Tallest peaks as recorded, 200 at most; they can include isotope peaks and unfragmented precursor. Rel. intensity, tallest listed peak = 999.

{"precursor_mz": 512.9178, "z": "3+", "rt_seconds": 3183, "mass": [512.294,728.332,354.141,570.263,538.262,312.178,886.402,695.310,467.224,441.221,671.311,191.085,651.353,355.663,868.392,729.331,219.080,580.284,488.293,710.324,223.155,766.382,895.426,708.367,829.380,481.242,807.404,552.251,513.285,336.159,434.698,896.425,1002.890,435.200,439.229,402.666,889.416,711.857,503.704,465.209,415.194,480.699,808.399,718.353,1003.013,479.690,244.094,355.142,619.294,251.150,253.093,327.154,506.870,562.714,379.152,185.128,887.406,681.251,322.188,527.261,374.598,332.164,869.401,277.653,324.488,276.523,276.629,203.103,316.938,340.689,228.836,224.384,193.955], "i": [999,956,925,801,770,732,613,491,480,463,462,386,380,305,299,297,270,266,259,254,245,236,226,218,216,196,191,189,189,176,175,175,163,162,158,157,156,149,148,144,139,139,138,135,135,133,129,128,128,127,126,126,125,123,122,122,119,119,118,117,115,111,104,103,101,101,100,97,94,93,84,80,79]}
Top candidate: TDHIAIGTGTEEHR (0.99)
Modifications: none
Formula: C63H101N21O24
Calculated monoisotopic mass: 1535.7328 Da
Explained intensity: 57%
Species: Chlorobaculum tepidum
Measured neutral mass: 1535.732 Da
Matched peaks: 185.128: internal IA, 223.155: internal HI-CO, 251.150: internal HI, 253.093: internal DH, 276.629: y4-H2O++, 312.178: y2, 322.188: internal HIA, 327.154: y5-H2O++, 336.159: y5++, 354.141: b3, 355.142: b3 isotope, 355.663: y6-H2O++, 415.194: y7++, 434.698: y8-H2O++, 435.200: y8-H2O++ isotope, 439.229: a4, 441.221: y3, 467.224: b4, 538.262: b5, 552.251: y4-H2O, 570.263: y4, 671.311: y5, 708.367: b7, 710.324: y6-H2O, 718.353: y13++, 728.332: y6, 729.331: y6 isotope, 829.380: y7, 868.392: y8-H2O, 869.401: y8-H2O isotope, 886.402: y8, 887.406: y8 isotope
Likely interfering peptide: IGKDQVEDYANRK, charge 3, m/z 512.60; its peaks: 488.293: y4, 651.353: y5, 766.382: y6, 895.426: y7

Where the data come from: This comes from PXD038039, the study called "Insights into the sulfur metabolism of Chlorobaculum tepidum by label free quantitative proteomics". The sample material stems from Chlorobaculum tepidum TLS. Digestion protease: trypsin. Fragmentation method: HCD.